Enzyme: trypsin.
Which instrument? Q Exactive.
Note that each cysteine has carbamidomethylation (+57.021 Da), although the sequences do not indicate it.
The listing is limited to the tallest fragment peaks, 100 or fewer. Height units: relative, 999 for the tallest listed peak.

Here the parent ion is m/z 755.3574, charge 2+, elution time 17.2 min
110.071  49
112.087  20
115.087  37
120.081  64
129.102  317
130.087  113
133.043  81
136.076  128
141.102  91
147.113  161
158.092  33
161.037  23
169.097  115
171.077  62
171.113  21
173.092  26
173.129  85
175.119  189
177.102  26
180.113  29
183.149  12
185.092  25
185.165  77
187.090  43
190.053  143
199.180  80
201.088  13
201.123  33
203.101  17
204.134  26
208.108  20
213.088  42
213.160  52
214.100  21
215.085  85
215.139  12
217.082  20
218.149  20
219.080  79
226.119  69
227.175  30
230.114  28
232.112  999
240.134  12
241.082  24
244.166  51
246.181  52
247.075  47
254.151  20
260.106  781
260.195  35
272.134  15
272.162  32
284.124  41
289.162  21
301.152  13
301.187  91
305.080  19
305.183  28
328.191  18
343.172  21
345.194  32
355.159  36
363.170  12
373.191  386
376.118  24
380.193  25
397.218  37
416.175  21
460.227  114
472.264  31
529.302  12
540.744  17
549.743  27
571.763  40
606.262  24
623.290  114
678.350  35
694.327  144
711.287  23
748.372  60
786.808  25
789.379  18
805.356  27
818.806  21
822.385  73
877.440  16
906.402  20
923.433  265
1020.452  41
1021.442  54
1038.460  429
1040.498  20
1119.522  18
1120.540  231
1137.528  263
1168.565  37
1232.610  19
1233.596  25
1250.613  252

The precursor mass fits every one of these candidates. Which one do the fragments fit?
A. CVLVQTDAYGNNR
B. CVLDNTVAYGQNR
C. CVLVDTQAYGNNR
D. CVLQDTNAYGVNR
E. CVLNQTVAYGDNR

Which one? C, CVLVDTQAYGNNR.

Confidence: 0.99
Peak identities:
- imm. R-NH3, 112.087
- a1+, 133.043
- imm. Y, 136.076
- y1-NH3+, 158.092
- y1+, 175.119
- int VL-CO, 185.165
- int VL, 213.160
- int DT, 217.082
- int TQ, 230.114
- a2+, 232.112
- b2+, 260.106
- y2-NH3+, 272.134
- y2+, 289.162
- int TQA, 301.152
- a3+, 345.194
- b3+, 373.191
- int DTQA, 416.175
- y4+, 460.227
- b4+, 472.264
- y5-NH3+, 606.262
- y5+, 623.290
- y6+, 694.327
- y7-NH3+, 805.356
- y7+, 822.385
- y8-NH3+, 906.402
- y8+, 923.433
- y9-H2O+, 1020.452
- y9-NH3+, 1021.442
- y9+, 1038.460
- y10-H2O+, 1119.522
- y10+, 1137.528
- y11-H2O+, 1232.610
- y11-NH3+, 1233.596
- y11+, 1250.613